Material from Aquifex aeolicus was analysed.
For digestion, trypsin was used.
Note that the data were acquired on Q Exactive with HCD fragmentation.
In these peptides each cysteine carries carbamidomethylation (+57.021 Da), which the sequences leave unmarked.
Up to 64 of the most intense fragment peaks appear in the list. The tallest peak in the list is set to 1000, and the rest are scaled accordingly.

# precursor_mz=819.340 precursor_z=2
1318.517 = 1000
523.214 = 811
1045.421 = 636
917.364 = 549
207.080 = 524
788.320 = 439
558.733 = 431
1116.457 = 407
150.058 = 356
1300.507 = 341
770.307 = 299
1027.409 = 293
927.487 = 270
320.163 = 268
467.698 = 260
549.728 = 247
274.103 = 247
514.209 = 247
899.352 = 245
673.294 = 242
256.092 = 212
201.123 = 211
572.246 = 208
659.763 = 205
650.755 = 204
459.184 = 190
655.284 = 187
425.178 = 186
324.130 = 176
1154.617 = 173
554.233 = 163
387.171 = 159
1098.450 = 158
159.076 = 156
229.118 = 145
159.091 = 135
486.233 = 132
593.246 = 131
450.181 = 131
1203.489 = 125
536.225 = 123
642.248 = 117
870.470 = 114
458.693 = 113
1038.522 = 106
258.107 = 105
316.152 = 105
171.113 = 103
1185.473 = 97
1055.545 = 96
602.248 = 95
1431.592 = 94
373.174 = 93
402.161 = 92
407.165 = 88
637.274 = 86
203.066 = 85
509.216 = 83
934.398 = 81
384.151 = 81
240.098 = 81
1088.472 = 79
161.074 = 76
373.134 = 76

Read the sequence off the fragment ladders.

The neutral mass of the precursor (m/z 819.340, 2+) is 1636.665 Da.

y series, read from the C-terminus, beginning at water plus a proton (19.018):
y1 150.058: +131.040 = M
y2 207.080: +57.022 = G
y3 320.163: +113.083 = L/I
Mass difference, last y ion to MH+: 1317.51 = a gap (residues unknown)

b-ion series, N-terminus onward, starting at 1.007 (a proton):
b ion 324.130: +323.123 = a mass that would fit H + W
b ion 425.178: +101.048 = T
b ion 572.246: +147.068 = F
b ion 673.294: +101.048 = T
b ion 788.320: +115.026 = D
b ion 917.364: +129.044 = E
b ion 1045.421: +128.057 = Q
b ion 1116.457: +71.036 = A
b ion 1203.489: +87.032 = S
b ion 1318.517: +115.028 = D
b ion 1431.592: +113.075 = L/I
Between the last b ion and the whole peptide (MH+ - H2O): 188.07 = a mass that would fit G + M, or S + T

These steps get as far as <323.123>TFTDEQASDLGM, leaving the gaps open. Read L as L or I.

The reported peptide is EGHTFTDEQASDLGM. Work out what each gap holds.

EGH accounts for the 323.123 gap (calc. 323.123).
Total: 1636.668 Da calculated, 1636.665 Da from the precursor.

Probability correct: 99%
Peak annotations: {"1318.517": "b12+", "523.214": "b9++", "1045.421": "b9+", "917.364": "b8+", "207.080": "y2+", "788.320": "b7+", "558.733": "b10++", "1116.457": "b10+", "150.058": "y1+", "1300.507": "b12-H2O+", "770.307": "b7-H2O+", "1027.409": "b9-H2O+", "320.163": "y3+", "549.728": "b10-H2O++", "274.103": "int ASD", "514.209": "b9-H2O++", "899.352": "b8-H2O+", "673.294": "b6+", "256.092": "int ASD-H2O", "201.123": "int DL-CO", "572.246": "b5+", "659.763": "b12++", "650.755": "b12-H2O++", "459.184": "b8++", "655.284": "b6-H2O+", "425.178": "b4+", "324.130": "b3+", "554.233": "b5-H2O+", "1098.450": "b10-H2O+", "159.076": "a2+", "229.118": "int DL", "593.246": "b11-H2O++", "450.181": "b8-H2O++", "1203.489": "b11+", "258.107": "int EQ", "316.152": "int SDL", "171.113": "int LG", "1185.473": "b11-H2O+", "602.248": "b11++", "1431.592": "b13+", "373.174": "int SDLG", "402.161": "int QASD", "407.165": "b4-H2O+", "203.066": "int SD", "240.098": "int EQ-H2O", "373.134": "int DEQ"}